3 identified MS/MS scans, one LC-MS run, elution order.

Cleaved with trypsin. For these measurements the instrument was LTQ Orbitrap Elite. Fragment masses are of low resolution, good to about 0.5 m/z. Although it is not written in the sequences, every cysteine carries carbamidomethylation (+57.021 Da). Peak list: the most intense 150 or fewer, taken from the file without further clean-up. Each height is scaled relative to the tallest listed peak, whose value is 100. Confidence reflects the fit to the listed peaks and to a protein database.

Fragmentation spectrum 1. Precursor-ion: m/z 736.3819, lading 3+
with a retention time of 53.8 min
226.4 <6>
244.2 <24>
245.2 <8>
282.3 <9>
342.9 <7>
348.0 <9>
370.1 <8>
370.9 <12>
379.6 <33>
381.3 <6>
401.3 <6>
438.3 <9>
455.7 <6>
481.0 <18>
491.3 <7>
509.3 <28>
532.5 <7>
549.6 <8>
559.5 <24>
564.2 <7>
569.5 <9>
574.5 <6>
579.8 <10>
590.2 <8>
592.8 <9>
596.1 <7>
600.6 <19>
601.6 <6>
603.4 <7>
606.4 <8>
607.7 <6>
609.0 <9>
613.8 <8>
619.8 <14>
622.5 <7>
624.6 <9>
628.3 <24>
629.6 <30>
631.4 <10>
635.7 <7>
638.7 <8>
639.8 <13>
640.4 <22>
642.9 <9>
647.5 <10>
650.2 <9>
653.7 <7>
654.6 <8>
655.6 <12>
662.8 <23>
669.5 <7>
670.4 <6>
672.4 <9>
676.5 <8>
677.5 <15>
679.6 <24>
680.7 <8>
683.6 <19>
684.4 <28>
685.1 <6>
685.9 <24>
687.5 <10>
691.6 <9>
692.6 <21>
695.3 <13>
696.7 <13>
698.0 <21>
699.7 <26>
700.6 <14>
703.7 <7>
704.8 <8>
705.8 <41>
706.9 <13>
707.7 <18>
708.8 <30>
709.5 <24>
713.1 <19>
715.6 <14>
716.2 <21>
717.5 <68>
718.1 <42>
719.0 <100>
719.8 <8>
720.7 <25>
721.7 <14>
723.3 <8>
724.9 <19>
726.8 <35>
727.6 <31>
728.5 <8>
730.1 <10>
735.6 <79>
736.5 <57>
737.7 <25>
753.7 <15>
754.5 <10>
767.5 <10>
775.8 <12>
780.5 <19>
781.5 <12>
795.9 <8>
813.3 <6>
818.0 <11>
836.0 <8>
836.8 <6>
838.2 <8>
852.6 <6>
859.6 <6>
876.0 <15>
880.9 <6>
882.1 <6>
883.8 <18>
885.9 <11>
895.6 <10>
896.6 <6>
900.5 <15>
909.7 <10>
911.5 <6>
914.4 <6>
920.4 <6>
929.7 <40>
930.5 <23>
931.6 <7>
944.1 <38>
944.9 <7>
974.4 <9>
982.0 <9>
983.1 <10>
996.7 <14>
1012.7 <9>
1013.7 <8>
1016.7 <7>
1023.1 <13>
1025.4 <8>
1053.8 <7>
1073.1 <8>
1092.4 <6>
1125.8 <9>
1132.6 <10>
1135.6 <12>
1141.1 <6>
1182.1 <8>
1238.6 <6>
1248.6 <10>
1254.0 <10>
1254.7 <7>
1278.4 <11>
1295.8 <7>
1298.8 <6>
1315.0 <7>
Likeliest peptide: SAYPLHFIPNASETGIAGHPK
Reliability: 99%
Error: +3.1 ppm
Measured neutral mass: 2206.124 Da
Marked peaks: y2+ (244.2), y3+ (381.3), b4-H2O+ (401.3), y4+ (438.3), y5+ (509.3), b5+ (532.5), b11++ (606.4), y6+ (622.5), b12++ (650.2), b6+ (669.5), y7+ (679.6), y7+ 13C (680.7), y14++ (696.7), y8+ (780.5), y8+ 13C (781.5), y9+ (909.7), b8-H2O+ (911.5), b8+ (929.7), b8+ 13C (930.5), y10+ (996.7), b12+ (1298.8)

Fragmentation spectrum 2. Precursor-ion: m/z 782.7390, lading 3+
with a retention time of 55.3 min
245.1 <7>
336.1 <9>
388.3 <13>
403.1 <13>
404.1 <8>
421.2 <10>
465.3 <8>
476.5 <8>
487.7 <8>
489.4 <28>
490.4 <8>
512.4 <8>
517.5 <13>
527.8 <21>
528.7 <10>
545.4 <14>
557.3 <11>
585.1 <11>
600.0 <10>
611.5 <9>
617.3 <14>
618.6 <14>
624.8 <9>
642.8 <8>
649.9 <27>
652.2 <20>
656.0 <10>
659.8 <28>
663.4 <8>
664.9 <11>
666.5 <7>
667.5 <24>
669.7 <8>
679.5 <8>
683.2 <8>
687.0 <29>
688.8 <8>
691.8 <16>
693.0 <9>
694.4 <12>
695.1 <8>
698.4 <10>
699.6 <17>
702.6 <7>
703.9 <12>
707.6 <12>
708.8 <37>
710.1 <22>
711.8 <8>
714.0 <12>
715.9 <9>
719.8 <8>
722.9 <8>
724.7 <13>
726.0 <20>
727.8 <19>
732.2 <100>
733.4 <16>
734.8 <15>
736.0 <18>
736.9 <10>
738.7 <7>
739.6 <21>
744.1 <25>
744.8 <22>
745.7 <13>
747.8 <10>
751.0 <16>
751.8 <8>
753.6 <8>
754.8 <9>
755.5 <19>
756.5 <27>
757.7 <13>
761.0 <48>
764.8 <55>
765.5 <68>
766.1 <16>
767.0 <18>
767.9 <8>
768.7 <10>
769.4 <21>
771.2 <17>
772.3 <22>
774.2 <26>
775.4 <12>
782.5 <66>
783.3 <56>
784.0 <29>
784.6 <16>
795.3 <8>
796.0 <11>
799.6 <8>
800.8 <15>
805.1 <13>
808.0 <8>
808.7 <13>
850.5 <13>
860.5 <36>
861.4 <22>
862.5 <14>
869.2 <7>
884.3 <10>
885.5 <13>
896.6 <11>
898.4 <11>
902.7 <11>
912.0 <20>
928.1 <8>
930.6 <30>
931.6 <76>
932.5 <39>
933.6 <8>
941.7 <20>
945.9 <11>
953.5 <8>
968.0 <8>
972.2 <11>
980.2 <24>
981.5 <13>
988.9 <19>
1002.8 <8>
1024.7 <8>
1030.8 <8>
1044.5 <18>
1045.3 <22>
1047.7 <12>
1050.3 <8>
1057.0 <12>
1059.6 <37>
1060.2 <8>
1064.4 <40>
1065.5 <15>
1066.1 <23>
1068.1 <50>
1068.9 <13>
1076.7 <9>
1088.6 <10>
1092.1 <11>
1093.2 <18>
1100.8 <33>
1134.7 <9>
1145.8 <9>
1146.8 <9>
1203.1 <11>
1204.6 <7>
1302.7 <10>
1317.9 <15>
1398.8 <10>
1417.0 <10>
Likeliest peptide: VLDENKGQIGFDVAQNETGLAK
Reliability: 99%
Error: +3.8 ppm
Measured neutral mass: 2345.195 Da
Marked peaks: y4+ (388.3), y5+ (489.4), y5+ 13C (490.4), y13-H2O++ (666.5), b13++ (708.8), y14++ (732.2), b14++ (744.1), b7+ (756.5), b7+ 13C (757.7), y15++ (796.0), b15++ (808.0), y8+ (860.5), y8+ 13C (861.4), y9+ (931.6), y9+ 13C (932.5), b18++ (980.2), y10+ (1030.8), b21++ (1100.8), y11+ (1145.8)

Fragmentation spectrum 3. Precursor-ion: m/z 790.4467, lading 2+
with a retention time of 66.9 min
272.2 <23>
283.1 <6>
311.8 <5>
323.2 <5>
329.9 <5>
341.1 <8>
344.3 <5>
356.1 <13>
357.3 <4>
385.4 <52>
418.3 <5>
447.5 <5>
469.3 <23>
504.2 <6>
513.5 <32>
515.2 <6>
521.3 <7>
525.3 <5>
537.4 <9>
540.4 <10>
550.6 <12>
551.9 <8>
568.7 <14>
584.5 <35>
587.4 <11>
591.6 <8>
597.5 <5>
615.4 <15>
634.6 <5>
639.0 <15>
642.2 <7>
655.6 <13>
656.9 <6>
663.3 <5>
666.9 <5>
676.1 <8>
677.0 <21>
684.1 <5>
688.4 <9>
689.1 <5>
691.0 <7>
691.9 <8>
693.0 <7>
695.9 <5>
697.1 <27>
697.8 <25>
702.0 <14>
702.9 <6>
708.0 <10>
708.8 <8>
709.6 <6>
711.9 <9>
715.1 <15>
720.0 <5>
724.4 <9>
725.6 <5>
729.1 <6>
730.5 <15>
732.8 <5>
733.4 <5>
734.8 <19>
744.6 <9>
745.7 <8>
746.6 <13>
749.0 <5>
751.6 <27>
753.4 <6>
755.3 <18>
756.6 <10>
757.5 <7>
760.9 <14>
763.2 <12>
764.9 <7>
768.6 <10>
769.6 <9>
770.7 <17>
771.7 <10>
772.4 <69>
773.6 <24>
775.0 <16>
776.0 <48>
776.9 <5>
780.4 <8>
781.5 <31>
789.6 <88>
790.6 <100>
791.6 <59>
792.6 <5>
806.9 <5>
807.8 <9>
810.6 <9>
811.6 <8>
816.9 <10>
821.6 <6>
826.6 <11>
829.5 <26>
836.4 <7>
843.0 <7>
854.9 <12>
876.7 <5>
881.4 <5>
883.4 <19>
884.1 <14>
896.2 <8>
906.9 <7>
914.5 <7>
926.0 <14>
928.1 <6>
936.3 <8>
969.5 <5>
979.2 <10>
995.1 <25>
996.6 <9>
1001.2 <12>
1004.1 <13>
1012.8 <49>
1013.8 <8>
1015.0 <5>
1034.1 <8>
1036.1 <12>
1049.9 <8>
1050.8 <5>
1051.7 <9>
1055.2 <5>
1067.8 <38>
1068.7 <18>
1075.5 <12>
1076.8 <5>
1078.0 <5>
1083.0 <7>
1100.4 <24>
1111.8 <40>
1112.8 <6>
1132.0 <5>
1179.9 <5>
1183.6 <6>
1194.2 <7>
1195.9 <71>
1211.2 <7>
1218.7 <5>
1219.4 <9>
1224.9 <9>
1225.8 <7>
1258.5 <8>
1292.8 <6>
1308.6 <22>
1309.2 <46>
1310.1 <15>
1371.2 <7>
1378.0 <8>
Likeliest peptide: NIQIVELDAAQLPR
Reliability: 99%
Error: +3.7 ppm
Measured neutral mass: 1578.879 Da
Marked peaks: y2+ (272.2), y3+ (385.4), b4+ (469.3), y4+ (513.5), b5-H2O+ (550.6), b5+ (568.7), y5+ (584.5), y6+ (655.6), b6+ (697.8), y7+ (770.7), y7+ 13C (771.7), parent-H2O++ (781.5), b7+ (810.6), b9+ (996.6), y9+ (1012.8), y9+ 13C (1013.8), b10+ (1067.8), b10+ 13C (1068.7), y10+ (1111.8), y10+ 13C (1112.8), b11+ (1195.9), y11+ (1224.9), y11+ 13C (1225.8)